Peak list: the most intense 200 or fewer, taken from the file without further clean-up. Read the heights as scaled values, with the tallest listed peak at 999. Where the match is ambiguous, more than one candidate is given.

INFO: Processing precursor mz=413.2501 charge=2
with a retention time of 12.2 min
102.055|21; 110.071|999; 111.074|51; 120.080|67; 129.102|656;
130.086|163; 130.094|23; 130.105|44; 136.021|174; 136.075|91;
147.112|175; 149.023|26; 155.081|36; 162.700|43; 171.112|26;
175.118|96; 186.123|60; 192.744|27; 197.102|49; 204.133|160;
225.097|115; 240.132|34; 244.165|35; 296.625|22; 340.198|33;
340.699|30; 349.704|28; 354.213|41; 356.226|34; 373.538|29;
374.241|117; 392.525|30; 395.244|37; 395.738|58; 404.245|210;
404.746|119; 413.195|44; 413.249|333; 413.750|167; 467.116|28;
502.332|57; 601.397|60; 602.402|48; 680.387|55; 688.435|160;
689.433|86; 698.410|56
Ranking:
  HSVKGLGK | 0.99
PTMs: none
Formula: C36H64N12O10
Calculated mass: 824.4868 Da
Matched intensity: 78%
Protein's organism: Homo sapiens
Order not shown by the fragments: G5-L6
Assignments: 110.07 -> imm(H), 111.07 -> imm(H) isotope, 129.10 -> y(1)-H2O, 130.09 -> y(1)-NH3, 130.11 -> y(1)-H2O isotope, 147.11 -> y(1), 171.11 -> GL internal, 186.12 -> y(2)-H2O, 197.10 -> a(2), 204.13 -> y(2), 225.10 -> b(2), 340.20 -> b(7) 2+, 356.23 -> y(4)-H2O, 374.24 -> y(4), 404.25 -> precursor-H2O 2+, 404.75 -> precursor-H2O 2+ isotope, 413.25 -> precursor 2+, 413.75 -> precursor 2+ isotope, 502.33 -> y(5), 601.40 -> y(6), 602.40 -> y(6) isotope, 688.44 -> y(7), 689.43 -> y(7) isotope

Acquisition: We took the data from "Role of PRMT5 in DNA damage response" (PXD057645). The specimen is from Homo sapiens. The study examines PRMT5, a symmetric arginine dimethyltransferase, and its interacting nuclear and mitochondrial proteins in human cells, and evaluates arginine methylation of these partners. Sample details: treatment: untreated. Digestion of the proteins employed trypsin. Note that the data were acquired on Orbitrap Exploris 240 with HCD fragmentation.